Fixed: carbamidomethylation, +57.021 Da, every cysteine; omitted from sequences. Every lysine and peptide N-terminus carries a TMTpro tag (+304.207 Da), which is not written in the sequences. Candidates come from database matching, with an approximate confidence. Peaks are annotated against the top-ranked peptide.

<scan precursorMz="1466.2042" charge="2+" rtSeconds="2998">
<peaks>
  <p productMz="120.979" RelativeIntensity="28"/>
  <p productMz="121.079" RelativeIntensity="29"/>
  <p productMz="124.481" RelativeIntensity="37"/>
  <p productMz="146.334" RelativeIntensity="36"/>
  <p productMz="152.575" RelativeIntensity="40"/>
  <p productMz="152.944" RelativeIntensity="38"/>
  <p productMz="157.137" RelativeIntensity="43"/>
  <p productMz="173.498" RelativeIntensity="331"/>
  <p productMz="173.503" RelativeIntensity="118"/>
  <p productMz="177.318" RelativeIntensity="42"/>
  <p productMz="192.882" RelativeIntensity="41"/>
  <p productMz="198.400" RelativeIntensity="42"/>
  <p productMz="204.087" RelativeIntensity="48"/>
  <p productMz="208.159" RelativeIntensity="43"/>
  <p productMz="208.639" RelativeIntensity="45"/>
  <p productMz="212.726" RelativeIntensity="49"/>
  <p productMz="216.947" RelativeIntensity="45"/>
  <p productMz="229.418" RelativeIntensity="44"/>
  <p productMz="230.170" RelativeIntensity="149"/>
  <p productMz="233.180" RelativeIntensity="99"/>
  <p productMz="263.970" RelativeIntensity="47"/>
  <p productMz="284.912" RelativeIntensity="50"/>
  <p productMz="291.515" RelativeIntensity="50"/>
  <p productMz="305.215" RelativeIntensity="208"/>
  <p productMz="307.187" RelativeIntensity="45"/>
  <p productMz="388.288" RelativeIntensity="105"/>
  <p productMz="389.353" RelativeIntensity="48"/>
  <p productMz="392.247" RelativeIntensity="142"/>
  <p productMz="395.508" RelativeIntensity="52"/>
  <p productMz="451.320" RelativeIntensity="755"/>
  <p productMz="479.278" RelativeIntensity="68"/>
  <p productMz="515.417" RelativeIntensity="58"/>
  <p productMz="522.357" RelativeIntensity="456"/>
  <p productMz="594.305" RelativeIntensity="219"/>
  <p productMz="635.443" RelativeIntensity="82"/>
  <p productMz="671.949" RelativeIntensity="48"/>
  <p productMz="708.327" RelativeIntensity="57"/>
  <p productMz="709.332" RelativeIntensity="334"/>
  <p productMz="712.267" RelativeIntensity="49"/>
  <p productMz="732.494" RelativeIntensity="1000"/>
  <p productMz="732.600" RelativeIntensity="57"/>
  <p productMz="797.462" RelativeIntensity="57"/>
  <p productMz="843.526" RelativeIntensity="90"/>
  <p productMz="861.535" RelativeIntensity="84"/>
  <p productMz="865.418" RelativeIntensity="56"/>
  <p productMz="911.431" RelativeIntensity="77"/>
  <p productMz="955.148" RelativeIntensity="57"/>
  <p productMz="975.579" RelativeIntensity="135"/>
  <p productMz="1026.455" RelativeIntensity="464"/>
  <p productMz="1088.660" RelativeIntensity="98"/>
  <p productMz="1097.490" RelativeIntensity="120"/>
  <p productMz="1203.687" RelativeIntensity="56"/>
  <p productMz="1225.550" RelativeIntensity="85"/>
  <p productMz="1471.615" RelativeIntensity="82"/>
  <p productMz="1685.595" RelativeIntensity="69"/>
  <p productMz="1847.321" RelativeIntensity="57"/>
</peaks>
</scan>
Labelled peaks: 451.320 -> y1; 522.357 -> y2; 635.443 -> y3; 732.494 -> y4; 861.535 -> y5; 975.579 -> y6; 1088.660 -> y7; 1203.687 -> y8; 392.247 -> b1; 479.278 -> b2; 594.305 -> b3; 709.332 -> b4; 911.431 -> b6; 1026.455 -> b7; 1097.490 -> b8; 1225.550 -> b9; 1471.615 -> b11; 843.526 -> y5-18; 305.215 -> whole tag
Plausible peptides: {"SSDDTTDAQMDEQDLNEPLAK": "near certain, 99%"}
Molecular formula: C108[13C]14H197N27[15N]4O49S; Calculated monoisotopic mass: 2930.3948 Da; Error: -0.3 ppm; Share of listed intensity explained: 66%; Protein's organism: Rattus norvegicus; Precursor neutral mass: 2930.394 Da; Order not shown by the fragments: M10-D11, E12-Q13

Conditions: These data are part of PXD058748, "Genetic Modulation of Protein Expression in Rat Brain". The sample comes from Rattus norvegicus. Experimental condition: material: whole brain. Enzymatic digestion was performed using trypsin. Data were collected with HCD fragmentation on Orbitrap Fusion.